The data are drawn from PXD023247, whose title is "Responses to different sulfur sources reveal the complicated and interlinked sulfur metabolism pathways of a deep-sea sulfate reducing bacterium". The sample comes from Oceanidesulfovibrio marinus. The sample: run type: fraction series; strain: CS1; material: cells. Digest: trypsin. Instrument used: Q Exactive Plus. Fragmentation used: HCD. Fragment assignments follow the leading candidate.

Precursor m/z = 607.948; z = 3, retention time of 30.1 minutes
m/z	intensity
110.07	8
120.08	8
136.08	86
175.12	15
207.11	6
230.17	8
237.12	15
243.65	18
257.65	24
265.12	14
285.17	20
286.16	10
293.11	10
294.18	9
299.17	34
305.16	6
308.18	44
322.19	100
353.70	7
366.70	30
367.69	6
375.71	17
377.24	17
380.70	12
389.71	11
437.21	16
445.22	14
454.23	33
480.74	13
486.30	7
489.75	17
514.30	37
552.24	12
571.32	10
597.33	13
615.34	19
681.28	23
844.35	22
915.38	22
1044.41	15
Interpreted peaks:
y1	175.12
y2	322.19
y3	437.21
y4	552.24
y5	681.28
y6	844.35
y7	915.38
b1	377.24
b2	514.30
b2++	257.65
b3	615.34
b3++	308.18
b4++	389.71
b5++	454.23
b6++	489.75
y2-NH3	305.16
b3-H2O	597.33
b3-H2O++	299.17
b4-H2O++	380.70
b5-H2O++	445.22
b6-H2O++	480.74
a2	486.30
int(TY-CO)	237.12
int(TY)	265.12
int(YE)	293.11
Imm-H	110.07
Imm-F	120.08
Imm-Y	136.08
cleaved tag	230.17
Proposed peptide: (tmt)-FHTYEAYEDDFR [99%]
Mods: a TMT 6/10/11-plex tag on the N-terminus
Intensity explained: 82%
Bond coverage: 11 of 11
Species: Oceanidesulfovibrio marinus
Stretches of unproven order: none